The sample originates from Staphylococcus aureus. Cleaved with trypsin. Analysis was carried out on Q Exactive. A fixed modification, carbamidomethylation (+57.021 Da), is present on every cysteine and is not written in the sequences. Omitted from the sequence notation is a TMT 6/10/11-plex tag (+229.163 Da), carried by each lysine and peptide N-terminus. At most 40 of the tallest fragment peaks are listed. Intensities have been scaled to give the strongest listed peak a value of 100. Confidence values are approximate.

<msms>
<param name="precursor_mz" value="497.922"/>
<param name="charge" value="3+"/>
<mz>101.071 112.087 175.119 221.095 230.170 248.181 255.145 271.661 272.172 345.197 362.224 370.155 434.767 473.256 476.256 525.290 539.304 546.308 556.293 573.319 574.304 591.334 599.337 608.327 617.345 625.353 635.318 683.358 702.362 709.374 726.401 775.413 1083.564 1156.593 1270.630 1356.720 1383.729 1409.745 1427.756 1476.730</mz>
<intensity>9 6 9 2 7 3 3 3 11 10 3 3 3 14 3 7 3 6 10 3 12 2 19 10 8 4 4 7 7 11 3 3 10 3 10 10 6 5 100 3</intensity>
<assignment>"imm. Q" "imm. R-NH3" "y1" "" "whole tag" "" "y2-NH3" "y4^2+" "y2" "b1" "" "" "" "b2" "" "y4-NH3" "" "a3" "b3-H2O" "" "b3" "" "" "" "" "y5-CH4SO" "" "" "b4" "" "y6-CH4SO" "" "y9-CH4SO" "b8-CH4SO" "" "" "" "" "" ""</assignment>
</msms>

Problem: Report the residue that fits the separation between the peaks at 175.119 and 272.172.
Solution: Delta = 97.053; match: proline (P) (residue mass 97.053).

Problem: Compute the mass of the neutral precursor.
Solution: 1490.744 Da. Working: subtract the proton mass 1.00728 from the m/z, then multiply by 3.

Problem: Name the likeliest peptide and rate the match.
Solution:
  DQTQTM[Oxidation]NRPR (prob. 99%)

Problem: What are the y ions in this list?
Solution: y1, y2 and y4.

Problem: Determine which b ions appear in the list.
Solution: b1, b2, b3 and b4.

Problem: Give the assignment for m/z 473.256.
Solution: Ion b2 is the peak at m/z 473.256: the first 2 residues (DQ), charge 1+.

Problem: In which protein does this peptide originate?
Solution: Large ribosomal subunit assembly factor BipA (typA, A0A6A9GV69), residues 555 to 564 (not unique: other genes encoding it, 3).